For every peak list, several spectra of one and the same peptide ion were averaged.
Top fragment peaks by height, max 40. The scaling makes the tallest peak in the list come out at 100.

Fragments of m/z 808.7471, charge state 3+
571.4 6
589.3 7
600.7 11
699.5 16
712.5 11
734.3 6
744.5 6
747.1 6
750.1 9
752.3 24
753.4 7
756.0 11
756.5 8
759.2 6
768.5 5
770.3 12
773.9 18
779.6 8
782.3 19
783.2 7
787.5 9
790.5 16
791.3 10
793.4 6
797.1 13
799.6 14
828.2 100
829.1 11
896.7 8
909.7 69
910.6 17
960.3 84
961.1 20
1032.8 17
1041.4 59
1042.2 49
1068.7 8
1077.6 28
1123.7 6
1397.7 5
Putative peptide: ASLAYTYPC[+57.0215]PTSHVEFVQLLK
Estimated confidence: very likely, 90%
Mods: carbamidomethylation on C9 | Share of listed intensity explained: 53% | Bond coverage: 7 of 20 | Protein: Probable nucleolar complex protein 14 (nop14, O43051) | Location: 404-424 | Order taken from the database: A1-S2, L3-A4, P10-K21
Fragment ions:
571.4 6 ?
589.3 7 b6-H2O
600.7 11 ?
699.5 16 y12++
712.5 11 ?
734.3 6 ?
744.5 6 ?
747.1 6 ?
750.1 9 ?
752.3 24 b7-H2O
753.4 7 b7-H2O isotope
756.0 11 ?
756.5 8 y19+++
759.2 6 ?
768.5 5 ?
770.3 12 b7
773.9 18 ?
779.6 8 y13++
782.3 19 ?
783.2 7 ?
787.5 9 ?
790.5 16 ?
791.3 10 ?
793.4 6 ?
797.1 13 ?
799.6 14 ?
828.2 100 y14++
829.1 11 ?
896.7 8 ?
909.7 69 y15++
910.6 17 ?
960.3 84 y16++
961.1 20 ?
1032.8 17 ?
1041.4 59 y17++
1042.2 49 ?
1068.7 8 ?
1077.6 28 ?
1123.7 6 ?
1397.7 5 y12

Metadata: Material from Schizosaccharomyces pombe was analysed. Ions fragmented via CID. Fragment tolerance: 0.5 m/z.